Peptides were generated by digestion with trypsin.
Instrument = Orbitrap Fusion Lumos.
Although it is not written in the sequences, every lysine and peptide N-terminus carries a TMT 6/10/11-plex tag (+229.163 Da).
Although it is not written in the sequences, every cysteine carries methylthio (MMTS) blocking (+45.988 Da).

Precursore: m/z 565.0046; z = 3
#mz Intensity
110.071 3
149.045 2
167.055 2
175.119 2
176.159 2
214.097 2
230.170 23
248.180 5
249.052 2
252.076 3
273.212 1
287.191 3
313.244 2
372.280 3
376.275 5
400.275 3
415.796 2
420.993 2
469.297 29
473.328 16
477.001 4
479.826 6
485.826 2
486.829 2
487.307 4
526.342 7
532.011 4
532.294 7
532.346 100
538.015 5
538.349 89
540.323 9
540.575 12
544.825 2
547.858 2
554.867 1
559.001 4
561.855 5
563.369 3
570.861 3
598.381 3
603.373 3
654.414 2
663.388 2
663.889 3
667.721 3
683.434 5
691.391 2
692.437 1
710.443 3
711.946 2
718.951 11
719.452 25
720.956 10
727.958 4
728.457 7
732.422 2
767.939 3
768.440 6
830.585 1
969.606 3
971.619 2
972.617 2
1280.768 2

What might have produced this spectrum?
GLS[Phospho]PAQKPK (99%)

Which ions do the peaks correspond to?
ion	m/z
tag ion	230.170
b1	287.191
a2	372.280
y1	376.275
b2	400.275
y3^2	415.796
b3-H3PO4	469.297
y2	473.328
y4^2	479.826
precursor-H3PO4^3	532.346
precursor-H2O^3	559.001
b7-H3PO4^2	561.855
y7-H3PO4^2	598.381
PAQK internal	654.414
y3	830.585

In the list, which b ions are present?
b1 and b2.

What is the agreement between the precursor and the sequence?
The m/z should be 565.0054 in theory, so the error is -1.4 ppm.

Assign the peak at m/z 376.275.
The signal at m/z 376.275 corresponds to y1, namely the last residue (K), charge 1+.